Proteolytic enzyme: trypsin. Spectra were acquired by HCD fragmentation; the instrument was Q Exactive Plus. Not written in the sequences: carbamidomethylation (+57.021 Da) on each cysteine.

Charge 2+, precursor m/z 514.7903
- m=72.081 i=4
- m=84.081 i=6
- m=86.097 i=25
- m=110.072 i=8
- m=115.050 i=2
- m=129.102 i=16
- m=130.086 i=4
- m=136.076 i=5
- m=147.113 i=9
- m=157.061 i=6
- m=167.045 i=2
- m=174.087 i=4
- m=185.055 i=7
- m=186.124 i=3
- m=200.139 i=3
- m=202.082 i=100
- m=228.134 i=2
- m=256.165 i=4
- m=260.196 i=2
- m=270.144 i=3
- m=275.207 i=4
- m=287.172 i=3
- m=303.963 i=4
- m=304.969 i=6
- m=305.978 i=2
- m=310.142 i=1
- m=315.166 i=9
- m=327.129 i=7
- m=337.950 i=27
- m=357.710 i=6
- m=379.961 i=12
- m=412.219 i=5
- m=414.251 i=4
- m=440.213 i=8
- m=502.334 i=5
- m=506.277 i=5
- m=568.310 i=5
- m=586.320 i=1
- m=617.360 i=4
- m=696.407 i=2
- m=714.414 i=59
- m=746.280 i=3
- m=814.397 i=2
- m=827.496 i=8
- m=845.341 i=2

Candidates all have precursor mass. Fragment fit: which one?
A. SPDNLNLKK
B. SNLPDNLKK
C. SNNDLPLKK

B
Matched b and y fragment ions: 3 for A, 11 for B and 5 for C.

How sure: near certain, 99%
Peak identities: [(202.082, "b2"), (714.414, "y6"), (86.097, "Imm-L/I"), (129.102, "y1-H2O"), (315.166, "b3"), (147.113, "y1"), (827.496, "y7"), (440.213, "internal NLPD"), (185.055, "b2-NH3"), (327.129, "internal PDN"), (84.081, "Imm-K-NH3"), (357.710, "y6(2+)"), (506.277, "precursor-NH3(2+)"), (502.334, "y4"), (568.310, "internal PDNLK"), (412.219, "b4"), (174.087, "a2"), (414.251, "y7(2+)"), (275.207, "y2"), (130.086, "y1-NH3"), (617.360, "y5"), (287.172, "a3"), (200.139, "internal NL-CO"), (228.134, "internal NL"), (696.407, "y6-H2O")]